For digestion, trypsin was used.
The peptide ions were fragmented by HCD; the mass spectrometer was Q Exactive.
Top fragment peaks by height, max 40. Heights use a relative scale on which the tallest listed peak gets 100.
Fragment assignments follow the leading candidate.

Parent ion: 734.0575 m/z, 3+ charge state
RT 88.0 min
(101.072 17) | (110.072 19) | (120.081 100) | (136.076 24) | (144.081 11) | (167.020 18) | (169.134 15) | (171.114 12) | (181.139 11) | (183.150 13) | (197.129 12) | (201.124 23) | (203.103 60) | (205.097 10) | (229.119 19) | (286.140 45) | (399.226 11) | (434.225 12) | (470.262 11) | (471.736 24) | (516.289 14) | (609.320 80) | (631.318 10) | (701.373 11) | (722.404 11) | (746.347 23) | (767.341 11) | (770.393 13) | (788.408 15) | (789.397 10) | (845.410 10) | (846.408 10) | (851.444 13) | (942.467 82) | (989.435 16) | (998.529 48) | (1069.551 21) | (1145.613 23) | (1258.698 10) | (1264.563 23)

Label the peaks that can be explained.
181.139 y1 +R(+6) | 516.289 y4 +TSF | 631.318 y5 +D | 746.347 y6 +D | 845.410 y7 +V | 942.467 y8 +P | 471.736 y8^2 | 701.373 b6 | 788.408 b7 +S | 998.529 b9 +PI | 1145.613 b10 +F | 1258.698 b11 +L | 770.393 b7-H2O | 434.225 b8-H2O^2 | 169.134 internal PV-CO | 197.129 internal PV | 101.072 Imm-Q | 120.081 Imm-F | 846.408 y7 isotope

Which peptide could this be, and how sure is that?
R(+6)PTPQDSPIFLPVDDTSFR(+6) (confidence 99%)

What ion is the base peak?
The peak at m/z 120.081 is Imm-F: the immonium ion of phenylalanine.